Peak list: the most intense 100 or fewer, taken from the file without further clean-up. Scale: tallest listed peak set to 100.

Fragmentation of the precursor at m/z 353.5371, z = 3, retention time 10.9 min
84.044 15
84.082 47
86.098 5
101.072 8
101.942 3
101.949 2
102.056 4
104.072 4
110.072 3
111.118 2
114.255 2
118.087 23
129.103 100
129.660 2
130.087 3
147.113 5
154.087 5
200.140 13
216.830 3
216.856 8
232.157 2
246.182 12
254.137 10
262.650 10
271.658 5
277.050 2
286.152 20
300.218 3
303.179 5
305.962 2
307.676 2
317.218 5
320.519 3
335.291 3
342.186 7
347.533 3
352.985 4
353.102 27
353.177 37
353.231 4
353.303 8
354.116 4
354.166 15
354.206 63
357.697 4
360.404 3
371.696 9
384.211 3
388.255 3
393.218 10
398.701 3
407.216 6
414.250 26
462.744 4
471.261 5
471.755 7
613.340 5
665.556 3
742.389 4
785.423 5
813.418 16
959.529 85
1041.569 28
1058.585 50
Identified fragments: 118.087 (y1), 246.182 (y2), 317.218 (y3), 388.255 (y4), 286.152 (b2), 414.250 (b3), 271.658 (b4²⁺), 742.389 (b6), 371.696 (b6²⁺), 813.418 (b7), 407.216 (b7²⁺), 471.261 (b8²⁺), 262.650 (b4-H2O²⁺), 398.701 (b7-NH3²⁺), 462.744 (b8-NH3²⁺), 785.423 (a7), 347.533 (parent-H2O³⁺), 84.044 (imm(E-H2O)), 84.082 (imm(K-NH3)), 101.072 (imm(Q)), 102.056 (imm(E))
Potential peptides: {"REKQEAAKV": "99%"}
Modified residues: none
Molecular formula: C44H79N15O15
Mass error: +1.4 ppm
Share of listed intensity explained: 29%
Bond coverage: 7 of 8
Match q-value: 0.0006
Residues whose order the peaks leave open: R1-E2

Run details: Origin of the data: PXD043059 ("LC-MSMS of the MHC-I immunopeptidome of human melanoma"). The sample material stems from Homo sapiens. Experimental condition: extract: MHC class I immunoprecipitated peptides. The peptides were analyzed without enzymatic digestion. The peptides were measured on orbitrap.